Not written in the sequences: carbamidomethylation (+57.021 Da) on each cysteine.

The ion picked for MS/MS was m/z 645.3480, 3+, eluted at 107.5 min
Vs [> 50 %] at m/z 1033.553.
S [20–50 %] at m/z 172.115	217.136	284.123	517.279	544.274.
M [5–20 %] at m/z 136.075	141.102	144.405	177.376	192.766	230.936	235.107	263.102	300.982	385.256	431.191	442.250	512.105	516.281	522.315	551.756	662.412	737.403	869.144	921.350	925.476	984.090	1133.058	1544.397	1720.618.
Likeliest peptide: MIPADFLIPAQSQHPIR
Certainty: 0.90
Modifications: none; Mass error: -1.1 ppm; Source protein: Glucose-6-phosphate isomerase (GPI, A0A671TJT3); Residues: 413-429; Organism: Sparus aurata; Order not shown by the fragments: M1-I8, P9-Q11, S12-Q13, P15-R17
Annotation: 217.136 (a2) | 284.123 (int PAD) | 385.256 (y3) | 431.191 (int PADF) | 517.279 (y9^2) | 522.315 (y4) | 544.274 (int PADFL) | 737.403 (y6) | 1033.553 (y9)

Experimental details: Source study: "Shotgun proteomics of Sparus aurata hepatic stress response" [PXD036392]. The sample was prepared from Sparus aurata. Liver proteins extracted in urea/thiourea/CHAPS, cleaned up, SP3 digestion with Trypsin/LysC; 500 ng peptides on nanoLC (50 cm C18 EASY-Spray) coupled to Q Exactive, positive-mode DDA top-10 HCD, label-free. Experimental condition: material: liver; trial: net handling; time: 45 days. The digest was prepared with trypsin. MS used: Q Exactive.